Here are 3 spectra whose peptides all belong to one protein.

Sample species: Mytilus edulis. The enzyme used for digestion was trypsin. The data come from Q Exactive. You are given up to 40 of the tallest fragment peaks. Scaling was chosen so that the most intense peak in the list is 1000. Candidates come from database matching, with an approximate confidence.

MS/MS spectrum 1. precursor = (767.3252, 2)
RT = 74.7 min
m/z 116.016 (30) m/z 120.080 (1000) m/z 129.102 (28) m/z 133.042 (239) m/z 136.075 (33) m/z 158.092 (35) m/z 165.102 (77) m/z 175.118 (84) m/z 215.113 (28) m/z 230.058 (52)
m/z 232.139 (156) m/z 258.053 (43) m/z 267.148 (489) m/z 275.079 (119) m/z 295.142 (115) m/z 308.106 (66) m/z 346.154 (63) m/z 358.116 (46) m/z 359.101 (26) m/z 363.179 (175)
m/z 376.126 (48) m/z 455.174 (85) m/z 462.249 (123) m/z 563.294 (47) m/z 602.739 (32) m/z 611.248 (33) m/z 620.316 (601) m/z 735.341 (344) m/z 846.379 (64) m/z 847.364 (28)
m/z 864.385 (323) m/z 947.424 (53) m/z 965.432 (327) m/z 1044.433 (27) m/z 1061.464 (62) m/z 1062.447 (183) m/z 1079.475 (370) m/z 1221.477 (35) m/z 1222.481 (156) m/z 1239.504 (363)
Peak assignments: 175.118 [y1 +R], 232.139 [y2 +G], 363.179 [y3 +M], 462.249 [y4 +V], 563.294 [y5 +T], 620.316 [y6 +G], 735.341 [y7 +D], 864.385 [y8 +E], 965.432 [y9 +T], 1079.475 [y10 +N], 1239.504 [y11 +C(+57.02)], 295.142 [b2 +FF], 455.174 [b3 +C(+57.02)], 158.092 [y1-NH3], 215.113 [y2-NH3], 346.154 [y3-NH3], 846.379 [y8-H2O], 847.364 [y8-NH3], 947.424 [y9-H2O], 1061.464 [y10-H2O], 1062.447 [y10-NH3], 1222.481 [y11-NH3], 611.248 [y11-H2O^2], 267.148 [a2], 275.079 [internal C(+57.02)N], 308.106 [internal FC(+57.02)], 358.116 [internal C(+57.02)NT-H2O], 376.126 [internal C(+57.02)NT], 120.080 [Imm-F], 133.042 [Imm-C(cam)]
Shortlist:
1) FFC(+57.02)NTEDGTVMGR (confidence 99%)

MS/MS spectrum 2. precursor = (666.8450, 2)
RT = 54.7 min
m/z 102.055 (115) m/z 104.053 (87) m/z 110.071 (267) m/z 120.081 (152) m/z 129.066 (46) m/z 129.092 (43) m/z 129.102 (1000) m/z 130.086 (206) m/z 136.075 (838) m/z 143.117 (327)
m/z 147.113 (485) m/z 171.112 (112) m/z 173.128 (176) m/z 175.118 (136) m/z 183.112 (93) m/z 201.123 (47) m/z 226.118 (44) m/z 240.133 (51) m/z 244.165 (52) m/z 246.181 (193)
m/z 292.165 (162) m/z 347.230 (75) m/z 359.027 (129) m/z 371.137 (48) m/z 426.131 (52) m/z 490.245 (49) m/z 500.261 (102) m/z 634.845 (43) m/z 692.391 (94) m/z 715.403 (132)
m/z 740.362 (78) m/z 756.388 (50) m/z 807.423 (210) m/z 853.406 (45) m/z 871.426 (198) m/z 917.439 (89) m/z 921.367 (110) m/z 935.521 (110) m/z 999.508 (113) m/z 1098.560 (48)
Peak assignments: 147.113 [y1 +K], 246.181 [y2 +V], 347.230 [y3 +T], 756.388 [y6 +YM(+15.99)V], 871.426 [y7 +D], 999.508 [y8 +K], 500.261 [y8^2], 171.112 [b2 +GL], 740.362 [b6], 129.102 [y1-H2O], 130.086 [y1-NH3], 807.423 [y7-CH4SO], 853.406 [y7-H2O], 935.521 [y8-CH4SO], 143.117 [a2], 634.845 [prec-CH4SO^2], 173.128 [internal VT-CO], 183.112 [internal VT-H2O], 201.123 [internal VT], 292.165 [internal YK], 426.131 [internal DYM(+15.99)], 104.053 [Imm-M], 136.075 [Imm-Y]
Shortlist:
1) GLYKDYM(+15.99)VTVK (confidence 99%)

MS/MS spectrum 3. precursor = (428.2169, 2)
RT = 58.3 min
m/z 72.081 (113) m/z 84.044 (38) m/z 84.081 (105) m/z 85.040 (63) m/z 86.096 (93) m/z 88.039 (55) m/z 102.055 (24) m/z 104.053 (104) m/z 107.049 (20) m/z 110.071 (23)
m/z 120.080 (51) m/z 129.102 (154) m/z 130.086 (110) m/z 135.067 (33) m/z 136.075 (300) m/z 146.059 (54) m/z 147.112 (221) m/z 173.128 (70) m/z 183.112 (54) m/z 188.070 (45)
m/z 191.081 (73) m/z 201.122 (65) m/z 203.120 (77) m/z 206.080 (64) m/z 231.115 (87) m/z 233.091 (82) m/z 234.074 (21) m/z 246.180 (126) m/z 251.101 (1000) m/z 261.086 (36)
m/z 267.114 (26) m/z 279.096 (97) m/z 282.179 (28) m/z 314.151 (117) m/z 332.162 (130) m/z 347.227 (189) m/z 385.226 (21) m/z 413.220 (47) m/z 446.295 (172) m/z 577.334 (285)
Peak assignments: 147.112 [y1 +K], 246.180 [y2 +V], 347.227 [y3 +T], 446.295 [y4 +V], 577.334 [y5 +M], 279.096 [b2 +DY], 129.102 [y1-H2O], 130.086 [y1-NH3], 261.086 [b2-H2O], 88.039 [a1], 251.101 [a2], 173.128 [internal VT-CO], 183.112 [internal VT-H2O], 201.122 [internal VT], 203.120 [internal MV-CO], 231.115 [internal MV], 314.151 [internal MVT-H2O], 332.162 [internal MVT], 72.081 [Imm-V], 84.081 [Imm-K-NH3], 104.053 [Imm-M], 136.075 [Imm-Y]
Shortlist:
1) DYMVTVK (confidence 99%)

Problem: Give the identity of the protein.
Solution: ATP1B (MEDL_63627, A0A8S3V676).

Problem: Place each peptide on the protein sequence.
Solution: FFCNTEDGTVMGR (19-31), GLYKDYMVTVK (205-215), DYMVTVK (209-215).

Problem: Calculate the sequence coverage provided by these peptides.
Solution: Together they cover 24 out of 226 residues (11%).